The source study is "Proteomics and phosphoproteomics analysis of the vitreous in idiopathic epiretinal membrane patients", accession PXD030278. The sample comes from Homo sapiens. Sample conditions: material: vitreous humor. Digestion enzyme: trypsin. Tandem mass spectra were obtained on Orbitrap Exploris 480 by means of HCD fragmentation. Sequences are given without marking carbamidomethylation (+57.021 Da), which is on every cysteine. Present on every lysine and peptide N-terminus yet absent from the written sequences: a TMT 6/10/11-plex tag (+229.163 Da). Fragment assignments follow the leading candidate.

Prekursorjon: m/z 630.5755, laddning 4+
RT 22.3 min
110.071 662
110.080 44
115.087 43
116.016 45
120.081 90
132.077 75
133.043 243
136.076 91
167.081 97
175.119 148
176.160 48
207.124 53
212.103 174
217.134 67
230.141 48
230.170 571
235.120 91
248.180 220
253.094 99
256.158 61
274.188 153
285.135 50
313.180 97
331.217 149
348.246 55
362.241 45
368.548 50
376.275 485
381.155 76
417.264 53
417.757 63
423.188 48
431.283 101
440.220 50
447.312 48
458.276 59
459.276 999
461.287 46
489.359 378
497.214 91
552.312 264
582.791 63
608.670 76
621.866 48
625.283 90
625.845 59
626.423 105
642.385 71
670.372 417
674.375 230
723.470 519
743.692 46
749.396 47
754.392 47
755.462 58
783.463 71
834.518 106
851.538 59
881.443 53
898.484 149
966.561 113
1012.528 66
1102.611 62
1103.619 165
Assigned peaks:
* 376.28 = y1
* 489.36 = y2
* 626.42 = y3
* 723.47 = y4
* 362.24 = y4++
* 851.54 = y5
* 966.56 = y6
* 1103.62 = y7
* 552.31 = y7++
* 368.55 = y7+++
* 625.85 = y8++
* 674.38 = y9++
* 754.39 = y10++
* 331.22 = b1
* 459.28 = b2
* 670.37 = b4
* 783.46 = b5
* 898.48 = b6
* 1012.53 = b7
* 834.52 = y5-NH3
* 417.76 = y5-NH3++
* 881.44 = b6-NH3
* 431.28 = a2
* 755.46 = a5
* 207.12 = int. PH-CO
* 212.10 = int. PN
* 235.12 = int. PH
* 253.09 = int. HD
* 285.14 = int. FH
* 381.16 = int. HDQ
* 497.21 = int. PFHD
* 110.07 = immonium H
* 120.08 = immonium F
* 133.04 = immonium C(cam)
* 230.17 = whole tag
Assignment: TQPNLDNCPFHDQPHLK
Reliability: 99%
Modified residues: only the fixed ones | Formula: C105[13C]8H173N29[15N]2O32S | Mass error: -2.5 ppm | Organism: Homo sapiens | Order taken from the database: P3-N4